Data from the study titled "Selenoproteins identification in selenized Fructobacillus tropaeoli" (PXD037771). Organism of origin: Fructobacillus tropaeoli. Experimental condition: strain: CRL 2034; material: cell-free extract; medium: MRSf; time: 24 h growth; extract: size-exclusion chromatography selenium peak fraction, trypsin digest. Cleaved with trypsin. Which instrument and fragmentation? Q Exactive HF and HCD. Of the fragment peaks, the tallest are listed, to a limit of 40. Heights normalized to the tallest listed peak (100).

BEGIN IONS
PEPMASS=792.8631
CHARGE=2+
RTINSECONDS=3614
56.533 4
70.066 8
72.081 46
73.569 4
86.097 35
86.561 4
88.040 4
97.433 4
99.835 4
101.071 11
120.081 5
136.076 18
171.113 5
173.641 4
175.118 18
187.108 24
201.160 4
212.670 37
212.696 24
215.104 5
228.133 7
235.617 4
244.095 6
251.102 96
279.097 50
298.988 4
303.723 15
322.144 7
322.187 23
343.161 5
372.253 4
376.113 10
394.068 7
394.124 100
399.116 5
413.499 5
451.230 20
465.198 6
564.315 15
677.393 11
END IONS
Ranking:
- DYDVQDGDIIEFR	secure, 99%
Molecular formula: C69H101N17O26 | Monoisotopic mass: 1583.7104 Da | Precursor mass error: +0.8 ppm | Explained intensity: 76% | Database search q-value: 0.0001 | Protein: Ribosome-binding ATPase YchF (ychF, A0A3F3H1Q0) | Protein positions: 351-363 | Residues whose order the peaks leave open: D1-Y2, V4-D8
Marked peaks: 72.081 (imm V), 86.097 (imm L/I), 88.040 (a1), 101.071 (imm Q), 120.081 (imm F), 136.076 (imm Y), 175.118 (y1), 187.108 (int(DV-28)), 215.104 (int(DV)), 228.133 (int(VQ)), 244.095 (int(QD)), 251.102 (a2), 279.097 (b2), 322.187 (y2), 343.161 (int(DVQ)), 376.113 (b3-18), 394.124 (b3), 451.230 (y3), 564.315 (y4), 677.393 (y5)